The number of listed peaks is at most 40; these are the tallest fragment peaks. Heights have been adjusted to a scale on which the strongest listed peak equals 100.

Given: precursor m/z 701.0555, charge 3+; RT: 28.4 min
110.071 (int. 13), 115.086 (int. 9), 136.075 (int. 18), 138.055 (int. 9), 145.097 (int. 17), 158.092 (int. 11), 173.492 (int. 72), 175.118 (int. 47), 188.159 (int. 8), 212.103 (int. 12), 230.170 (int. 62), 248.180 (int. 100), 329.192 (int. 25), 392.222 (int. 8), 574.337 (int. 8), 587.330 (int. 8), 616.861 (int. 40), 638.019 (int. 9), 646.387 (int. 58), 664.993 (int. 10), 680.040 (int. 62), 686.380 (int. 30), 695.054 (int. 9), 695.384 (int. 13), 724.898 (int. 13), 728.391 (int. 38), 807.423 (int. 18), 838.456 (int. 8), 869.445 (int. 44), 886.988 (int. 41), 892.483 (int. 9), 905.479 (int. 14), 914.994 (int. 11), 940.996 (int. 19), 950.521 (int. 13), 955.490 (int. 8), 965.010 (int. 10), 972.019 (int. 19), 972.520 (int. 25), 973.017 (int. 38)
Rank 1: TARPNITDNK(tmt)DGTITVR - fairly high
Mods: a TMT 6/10/11-plex tag on K10
Molecular formula: C85[13C]4H154N27[15N]O30
Explained intensity: 49%
Bonds covered: 7 of 16
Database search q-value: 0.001
Measured neutral mass: 2100.145 Da
Order taken from the database: T1-R3, N5-I6, T7-D8, N9-D11, G12-T13, I14-V16
Interpreted peaks: 145.097 a2, 158.092 y1-NH3, 175.118 y1, 212.103 int. PN, 230.170 intact tag, 329.192 b3, 587.330 int. DNK(tmt), 616.861 y9++, 646.387 y6, 695.054 parent-H2O+++, 695.384 parent-NH3+++, 724.898 y11++, 728.391 b11++, 807.423 b13++, 838.456 y13++, 869.445 b8, 886.988 y14++, 905.479 b15-H2O++

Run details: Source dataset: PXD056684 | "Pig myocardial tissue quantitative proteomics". Material from Sus scrofa domesticus was analysed. Conditions of this sample: strain: Large White; material: myocardial tissue. The proteins had been digested by trypsin. Precursors were fragmented using HCD; instrument: Orbitrap Fusion.